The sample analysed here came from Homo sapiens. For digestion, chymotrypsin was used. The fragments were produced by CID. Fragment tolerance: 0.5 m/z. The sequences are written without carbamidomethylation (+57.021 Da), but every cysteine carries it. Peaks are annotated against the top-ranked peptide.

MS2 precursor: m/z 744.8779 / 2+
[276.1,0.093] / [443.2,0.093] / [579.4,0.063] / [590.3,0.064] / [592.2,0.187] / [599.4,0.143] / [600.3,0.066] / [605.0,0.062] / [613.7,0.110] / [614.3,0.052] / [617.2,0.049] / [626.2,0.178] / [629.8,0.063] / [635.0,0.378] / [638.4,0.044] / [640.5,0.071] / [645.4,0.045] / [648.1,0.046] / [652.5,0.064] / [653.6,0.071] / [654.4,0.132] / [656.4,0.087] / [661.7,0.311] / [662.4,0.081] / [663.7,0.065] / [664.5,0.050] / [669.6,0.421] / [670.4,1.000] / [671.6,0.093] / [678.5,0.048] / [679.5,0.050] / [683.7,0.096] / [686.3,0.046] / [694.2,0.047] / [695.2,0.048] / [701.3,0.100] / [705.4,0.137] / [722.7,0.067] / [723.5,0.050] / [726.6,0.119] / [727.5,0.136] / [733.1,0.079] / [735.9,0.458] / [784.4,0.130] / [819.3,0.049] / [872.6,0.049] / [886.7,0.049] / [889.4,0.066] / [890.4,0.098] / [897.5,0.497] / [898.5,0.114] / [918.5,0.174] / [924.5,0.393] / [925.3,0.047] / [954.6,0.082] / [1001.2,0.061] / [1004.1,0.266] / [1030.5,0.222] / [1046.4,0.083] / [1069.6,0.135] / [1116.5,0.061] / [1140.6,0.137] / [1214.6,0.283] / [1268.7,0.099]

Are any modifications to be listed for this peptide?
No, nothing to report.

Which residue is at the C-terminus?
Methionine, M.

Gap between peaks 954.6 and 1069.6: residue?
The residue matching the gap of 115.0 is aspartate (D), residue mass 115.0.

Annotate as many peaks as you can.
{"592.2": "y6", "705.4": "y7", "819.3": "y8", "890.4": "y9", "1046.4": "y10", "629.8": "y12++", "443.2": "b4", "599.4": "b5", "670.4": "b6", "784.4": "b7", "897.5": "b8", "954.6": "b9", "1069.6": "b10", "1140.6": "b11", "1268.7": "b12", "635.0": "b12++", "652.5": "b6-H2O", "735.9": "p-H2O++", "600.3": "b5 13C", "671.6": "b6 13C", "898.5": "b8 13C"}

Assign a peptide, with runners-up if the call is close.
* TEVIRANIGDAQAM 0.99